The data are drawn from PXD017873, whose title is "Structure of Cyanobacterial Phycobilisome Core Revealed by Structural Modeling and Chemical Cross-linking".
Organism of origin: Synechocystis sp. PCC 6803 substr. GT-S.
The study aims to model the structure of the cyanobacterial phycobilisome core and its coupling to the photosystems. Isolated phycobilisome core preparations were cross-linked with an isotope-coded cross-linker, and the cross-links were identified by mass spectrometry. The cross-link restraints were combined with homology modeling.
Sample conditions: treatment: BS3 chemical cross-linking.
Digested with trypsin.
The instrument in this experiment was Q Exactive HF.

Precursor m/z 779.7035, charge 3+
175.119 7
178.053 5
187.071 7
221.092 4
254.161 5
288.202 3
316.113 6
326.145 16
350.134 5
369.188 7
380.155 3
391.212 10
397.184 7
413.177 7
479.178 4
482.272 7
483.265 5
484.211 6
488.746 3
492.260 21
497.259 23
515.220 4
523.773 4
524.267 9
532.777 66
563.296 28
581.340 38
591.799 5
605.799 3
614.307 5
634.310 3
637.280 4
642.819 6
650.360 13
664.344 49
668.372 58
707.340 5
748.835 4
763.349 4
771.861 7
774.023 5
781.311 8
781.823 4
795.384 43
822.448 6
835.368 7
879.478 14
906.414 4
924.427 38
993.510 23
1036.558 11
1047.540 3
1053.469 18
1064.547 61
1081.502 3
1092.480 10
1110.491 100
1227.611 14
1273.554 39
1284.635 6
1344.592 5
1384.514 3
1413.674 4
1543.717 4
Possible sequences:
1. RPDIVSPGGNAYGEEMTATCLR: near certain
Intensity explained: 92%; Cleavages seen: 18 of 21; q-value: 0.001; Source protein: Allophycocyanin alpha chain (apcA, Q01951); Protein positions: 62-83; Organism: Synechocystis sp.; Precursor neutral mass: 2336.089 Da; Order taken from the database: R1-P2, P7-G8, G9-N10
Ions assigned:
175.119 → y_1
288.202 → y_2
391.212 → y_3
492.260 → y_4
563.296 → y_5
664.344 → y_6
795.384 → y_7
924.427 → y_8
1053.469 → y_9
1110.491 → y_10
1273.554 → y_11
637.280 → y_11++
1344.592 → y_12
835.368 → y_16++
254.161 → b_2
369.188 → b_3
482.272 → b_4
581.340 → b_5
668.372 → b_6
822.448 → b_8
993.510 → b_10
497.259 → b_10++
1064.547 → b_11
532.777 → b_11++
1227.611 → b_12
614.307 → b_12++
1284.635 → b_13
642.819 → b_13++
1413.674 → b_14
707.340 → b_14++
771.861 → b_15++
906.414 → y_8-H2O
1092.480 → y_10-H2O
650.360 → b_6-H2O
488.746 → b_10-NH3++
523.773 → b_11-H2O++
524.267 → b_11-NH3++
605.799 → b_12-NH3++
634.310 → b_13-NH3++
763.349 → b_15-NH3++
1036.558 → a_11
774.023 → precursor-NH3+++
187.071 → int(GE)
221.092 → int(YG)
316.113 → int(GEE)
326.145 → int(PGGN)
350.134 → int(YGE)
397.184 → int(PGGNA)
479.178 → int(YGEE)